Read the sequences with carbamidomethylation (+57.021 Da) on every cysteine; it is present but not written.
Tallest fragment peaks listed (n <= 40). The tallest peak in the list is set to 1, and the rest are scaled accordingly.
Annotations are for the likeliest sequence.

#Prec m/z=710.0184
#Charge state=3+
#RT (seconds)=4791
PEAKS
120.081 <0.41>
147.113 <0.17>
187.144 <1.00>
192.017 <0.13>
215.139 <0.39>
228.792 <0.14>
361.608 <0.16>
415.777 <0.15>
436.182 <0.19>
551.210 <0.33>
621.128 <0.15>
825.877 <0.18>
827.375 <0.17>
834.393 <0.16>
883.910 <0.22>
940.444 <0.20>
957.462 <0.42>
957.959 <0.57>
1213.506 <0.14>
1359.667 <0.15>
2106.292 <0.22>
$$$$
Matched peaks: 187.144 a2, 957.959 y15++ 13C, 957.462 y15++, 120.081 imm(F), 215.139 b2, 551.210 y4, 883.910 y14++, 940.444 y7, 436.182 y3, 825.877 y13-NH3++, 147.113 y1, 827.375 y6, 834.393 y13++
Top hit: TLFVQEDRAQLYIDCEK, probability 99%
Modified residues: only the fixed ones
Molecular formula: C93H146N24O31S
Intensity explained: 78%
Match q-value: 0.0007
Protein match: Thrombospondin-1 (THBS1, P07996)
Residues: 157-173
Protein's organism: Homo sapiens
Observed mass: 2127.033 Da
Residues whose order the peaks leave open: T1-L2, Q5-Q10, Y12-I13, C15-E16

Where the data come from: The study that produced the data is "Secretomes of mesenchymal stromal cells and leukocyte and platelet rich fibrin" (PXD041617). This sample is of Homo sapiens origin. Proteins were cut into peptides with trypsin. Data were collected with HCD fragmentation on LTQ Orbitrap Elite.